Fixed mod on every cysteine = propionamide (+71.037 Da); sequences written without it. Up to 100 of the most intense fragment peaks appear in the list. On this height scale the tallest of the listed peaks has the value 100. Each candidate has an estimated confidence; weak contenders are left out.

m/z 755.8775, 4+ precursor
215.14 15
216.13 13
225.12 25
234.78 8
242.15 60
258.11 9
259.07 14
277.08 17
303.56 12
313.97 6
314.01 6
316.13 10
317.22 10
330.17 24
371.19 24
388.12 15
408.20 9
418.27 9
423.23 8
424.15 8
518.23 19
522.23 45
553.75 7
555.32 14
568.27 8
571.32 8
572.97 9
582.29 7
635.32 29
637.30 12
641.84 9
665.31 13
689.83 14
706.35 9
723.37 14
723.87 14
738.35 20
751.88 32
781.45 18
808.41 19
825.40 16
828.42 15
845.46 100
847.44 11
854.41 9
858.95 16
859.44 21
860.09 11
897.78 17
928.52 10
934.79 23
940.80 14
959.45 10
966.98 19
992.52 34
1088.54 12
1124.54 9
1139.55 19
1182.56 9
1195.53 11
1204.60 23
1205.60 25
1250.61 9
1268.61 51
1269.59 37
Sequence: SLEISKDWESETIGYKNDQEIHTLGK
How sure: 99%
Mods: none
Formula: C132H206N34O47
Calculated monoisotopic mass: 3019.4775 Da
Explained intensity: 24%
Protein: Cordon-bleu WH2 repeat protein like 1 (COBLL1, A0A3Q1NNE9)
Precursor neutral mass: 3019.481 Da
Annotated peaks:
317.22 y3
418.27 y4
555.32 y5
641.84 y11++
723.37 y12++
751.88 y13++
808.41 y14++
858.95 y15++
572.97 y15+++
966.98 y17++
1124.54 y19++
860.09 y22+++
897.78 y23+++
940.80 y24+++
330.17 b3
1088.54 b9
723.87 y12++ iso1
859.44 y15++ iso1
Likely co-fragmented peptide: IQEM[Oxidation]FPLLNM[Oxidation]NK, 2+, precursor 755.38. Ions: b2 242.15, b3 371.19, y4 522.23, y5 635.32, y7 845.46, y8 992.52, y9 1139.55, y10 1268.61

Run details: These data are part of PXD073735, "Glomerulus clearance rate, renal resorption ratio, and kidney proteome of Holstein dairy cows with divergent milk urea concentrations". Biological source: Bos taurus. Sample details: strain: German Holstein; material: kidney cortex and medulla; medium: total mixed ration, 15% crude protein. Digestion protease: trypsin. Spectra from Q Exactive HF.